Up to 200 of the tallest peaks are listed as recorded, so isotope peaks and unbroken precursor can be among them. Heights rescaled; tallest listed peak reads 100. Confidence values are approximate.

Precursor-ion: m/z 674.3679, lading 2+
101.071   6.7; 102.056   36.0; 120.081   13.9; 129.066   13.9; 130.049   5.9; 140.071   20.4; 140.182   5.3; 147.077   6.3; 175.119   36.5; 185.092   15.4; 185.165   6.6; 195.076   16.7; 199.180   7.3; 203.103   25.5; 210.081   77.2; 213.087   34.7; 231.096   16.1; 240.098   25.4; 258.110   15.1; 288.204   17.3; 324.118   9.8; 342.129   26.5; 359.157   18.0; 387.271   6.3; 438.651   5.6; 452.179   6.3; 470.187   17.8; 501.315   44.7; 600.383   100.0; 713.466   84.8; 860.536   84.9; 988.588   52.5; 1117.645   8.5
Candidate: ETEQFIVNVLR, probability 99%
Modified residues: none; Mass error: +1.4 ppm; Backbone bonds with an ion: 9 of 10; Order taken from the database: E1-T2
Fragment assignments:
- imm. Q, 101.071
- a1, 102.056
- imm. F, 120.081
- y1, 175.119
- a2, 203.103
- b2-18, 213.087
- b2, 231.096
- int(EQ-18), 240.098
- int(EQ), 258.110
- y2, 288.204
- b3-18, 342.129
- int(TEQ), 359.157
- y3, 387.271
- b4-18, 470.187
- y4, 501.315
- y5, 600.383
- y6, 713.466
- y7, 860.536
- y8, 988.588
- y9, 1117.645

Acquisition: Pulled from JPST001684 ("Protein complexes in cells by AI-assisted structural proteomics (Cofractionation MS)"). Sample from Bacillus subtilis subsp. subtilis str. 168. Recorded for this sample: strain: 168. Enzyme: trypsin. Instrument used: Q Exactive.